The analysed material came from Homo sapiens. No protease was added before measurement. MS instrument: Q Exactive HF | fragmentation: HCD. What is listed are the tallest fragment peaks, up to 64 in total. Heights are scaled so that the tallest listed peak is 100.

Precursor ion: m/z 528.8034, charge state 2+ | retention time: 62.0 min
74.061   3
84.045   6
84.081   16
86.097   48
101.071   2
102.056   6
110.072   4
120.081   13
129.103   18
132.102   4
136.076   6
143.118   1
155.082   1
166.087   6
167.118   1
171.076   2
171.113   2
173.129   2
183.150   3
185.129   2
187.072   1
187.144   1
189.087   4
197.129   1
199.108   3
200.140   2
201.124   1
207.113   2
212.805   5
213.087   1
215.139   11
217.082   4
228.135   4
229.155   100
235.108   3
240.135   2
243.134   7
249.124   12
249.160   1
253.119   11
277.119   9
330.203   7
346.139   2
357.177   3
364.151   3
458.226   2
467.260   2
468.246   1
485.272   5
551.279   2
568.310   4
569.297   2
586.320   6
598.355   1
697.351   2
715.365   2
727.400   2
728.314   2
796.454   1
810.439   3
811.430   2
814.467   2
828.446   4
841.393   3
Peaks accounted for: 229.155 (y2); 86.097 (imm L/I); 84.081 (imm K-NH3); 215.139 (a2); 243.134 (b2); 330.203 (y3); 102.056 (imm E); 84.045 (imm E-H2O); 485.272 (b4); 132.102 (y1); 228.135 (NL internal); 828.446 (b7); 74.061 (imm T); 199.108 (TP internal); 357.177 (NLE internal); 810.439 (b7-H2O); 171.113 (TP-CO internal); 200.140 (NL-CO internal); 458.226 (NLET internal); 467.260 (b4-H2O); 814.467 (y7); 727.400 (b6); 796.454 (y7-H2O); 598.355 (b5); 468.246 (b4-NH3)
Candidate peptides:
  IEKNLETPL	firm, 99%
Formula: C47H81N11O16
Calculated monoisotopic mass: 1055.5863 Da
Share of listed intensity explained: 62%
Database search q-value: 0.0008
Measured neutral mass: 1055.592 Da